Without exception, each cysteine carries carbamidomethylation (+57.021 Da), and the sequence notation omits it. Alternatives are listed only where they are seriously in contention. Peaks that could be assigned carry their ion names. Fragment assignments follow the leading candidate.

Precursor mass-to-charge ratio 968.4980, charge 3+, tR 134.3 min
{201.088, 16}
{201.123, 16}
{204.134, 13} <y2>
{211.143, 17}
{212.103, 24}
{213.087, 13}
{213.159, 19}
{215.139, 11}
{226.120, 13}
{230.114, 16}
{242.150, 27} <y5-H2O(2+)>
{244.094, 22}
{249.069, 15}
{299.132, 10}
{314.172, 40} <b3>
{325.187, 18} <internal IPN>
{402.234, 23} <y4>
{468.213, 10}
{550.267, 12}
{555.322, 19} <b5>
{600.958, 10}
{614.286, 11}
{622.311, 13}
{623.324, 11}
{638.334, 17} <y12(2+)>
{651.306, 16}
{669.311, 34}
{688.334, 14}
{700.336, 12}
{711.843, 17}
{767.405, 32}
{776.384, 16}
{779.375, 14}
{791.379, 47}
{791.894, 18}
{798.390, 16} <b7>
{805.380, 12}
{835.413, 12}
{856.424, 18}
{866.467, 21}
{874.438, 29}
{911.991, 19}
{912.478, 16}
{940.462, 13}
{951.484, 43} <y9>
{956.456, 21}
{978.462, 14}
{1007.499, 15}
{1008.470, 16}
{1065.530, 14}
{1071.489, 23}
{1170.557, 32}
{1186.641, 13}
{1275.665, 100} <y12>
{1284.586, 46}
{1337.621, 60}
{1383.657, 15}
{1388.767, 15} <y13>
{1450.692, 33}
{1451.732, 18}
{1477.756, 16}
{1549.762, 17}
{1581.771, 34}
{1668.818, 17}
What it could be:
- LAEIQDQISDAMLSIPNLPHESVPTGK (0.90)
PTMs: none
Calculated monoisotopic mass: 2902.4746 Da
Error: -0.8 ppm
Bonds covered: 8 of 26
Stretches of unproven order: L1-E3, I4-Q5, D6-Q7, I8-S14, P16-L18, P19-V23, P24-T25, G26-K27
Looks chimeric with: ALIDWHAAEGTDGIVIVGTTGESPTVNVDEHCELIR (4+), giving y7 956.456; y8 1071.489; y9 1170.557; y11 1383.657; b14 1450.692; b15 1549.762; y13 1581.771

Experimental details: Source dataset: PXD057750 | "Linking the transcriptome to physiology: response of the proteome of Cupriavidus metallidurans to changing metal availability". Organism of origin: Cupriavidus metallidurans CH34. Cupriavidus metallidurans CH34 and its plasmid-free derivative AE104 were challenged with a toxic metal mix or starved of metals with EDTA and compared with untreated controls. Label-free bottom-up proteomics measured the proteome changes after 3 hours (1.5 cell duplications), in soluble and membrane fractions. Conditions of this sample: medium: Tris-buffered mineral salt medium with sodium gluconate. Digested with trypsin. Fragment spectra were generated by HCD and measured on Orbitrap Exploris 480.